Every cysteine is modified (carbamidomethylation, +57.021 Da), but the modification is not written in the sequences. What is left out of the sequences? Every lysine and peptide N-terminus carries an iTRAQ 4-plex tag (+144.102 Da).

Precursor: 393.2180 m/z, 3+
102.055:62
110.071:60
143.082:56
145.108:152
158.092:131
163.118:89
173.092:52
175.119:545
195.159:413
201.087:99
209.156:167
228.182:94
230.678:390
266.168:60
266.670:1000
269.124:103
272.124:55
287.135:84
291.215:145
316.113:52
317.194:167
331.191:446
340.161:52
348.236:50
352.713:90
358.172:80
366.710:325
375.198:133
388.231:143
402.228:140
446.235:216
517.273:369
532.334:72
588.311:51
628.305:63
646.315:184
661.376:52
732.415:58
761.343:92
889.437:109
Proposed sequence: KDEAAAER
Estimated confidence: 99%
Elemental formula: C43[13C]6H84N14[15N]2O17
Matched intensity: 70%
Cleavages seen: 6 of 7
From protein: Solute carrier family 2, facilitated glucose transporter member 5 (Slc2a5, Q9WV38)
Position in protein: 224-231
Taxon: Mus musculus
Precursor neutral mass: 1176.632 Da
Residues the ladder does not order: A6-E7
Ions assigned:
102.055:62 = E immonium
110.071:60 = ?
143.082:56 = int AA
145.108:152 = intact tag
158.092:131 = y1-NH3
163.118:89 = ?
173.092:52 = int EA-CO
175.119:545 = y1
195.159:413 = ?
201.087:99 = int EA
209.156:167 = b1^2
228.182:94 = ?
230.678:390 = ?
266.168:60 = ?
266.670:1000 = b2^2
269.124:103 = ?
272.124:55 = int EAA
287.135:84 = y2-NH3
291.215:145 = ?
316.113:52 = int DEA
317.194:167 = ?
331.191:446 = b3^2
340.161:52 = ?
348.236:50 = ?
352.713:90 = ?
358.172:80 = y3-NH3
366.710:325 = b4^2
375.198:133 = y3
388.231:143 = ?
402.228:140 = b5^2
446.235:216 = y4
517.273:369 = y5
532.334:72 = b2
588.311:51 = ?
628.305:63 = y6-H2O
646.315:184 = y6
661.376:52 = b3
732.415:58 = b4
761.343:92 = y7
889.437:109 = ?

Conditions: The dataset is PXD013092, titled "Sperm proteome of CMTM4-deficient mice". Sample from Mus musculus. Conditions of this sample: material: sperm; itraq mix: Cmtm4 knockout and wild type. Proteins were subjected to digestion with trypsin. MS used: Q Exactive.